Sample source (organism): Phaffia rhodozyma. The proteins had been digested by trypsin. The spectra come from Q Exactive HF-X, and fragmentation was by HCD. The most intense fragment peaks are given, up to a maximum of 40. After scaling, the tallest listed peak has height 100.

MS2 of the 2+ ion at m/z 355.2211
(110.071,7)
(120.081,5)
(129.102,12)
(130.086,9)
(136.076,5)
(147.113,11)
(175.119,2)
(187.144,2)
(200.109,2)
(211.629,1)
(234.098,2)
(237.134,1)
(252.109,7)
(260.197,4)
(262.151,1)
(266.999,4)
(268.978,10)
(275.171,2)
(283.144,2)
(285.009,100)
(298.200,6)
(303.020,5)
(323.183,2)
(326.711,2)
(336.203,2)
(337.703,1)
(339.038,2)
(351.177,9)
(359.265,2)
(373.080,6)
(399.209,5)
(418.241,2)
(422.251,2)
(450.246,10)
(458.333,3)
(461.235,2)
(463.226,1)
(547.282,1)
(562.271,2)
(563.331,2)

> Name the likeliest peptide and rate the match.
GGHVVIK
Confidence in the match: secure, 99%

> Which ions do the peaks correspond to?
129.10 y1-H2O
147.11 y1
450.25 b5
130.09 y1-NH3
351.18 b4
252.11 b3
110.07 immonium H
298.20 y5++
260.20 y2
458.33 y4
422.25 a5
323.18 a4
234.10 b3-H2O
326.71 y6++
336.20 internal HVV
563.33 b6
359.27 y3

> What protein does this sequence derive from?
Eukaryotic translation initiation factor 5A (A0A0F7SQT9), residues 31 to 37.

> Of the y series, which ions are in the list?
y1, y2, y3, y4, y5 and y6.

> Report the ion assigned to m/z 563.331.
The m/z 563.331 peak is b6, meaning the first 6 residues (GGHVVI), charge 1+.

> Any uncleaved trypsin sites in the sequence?
No.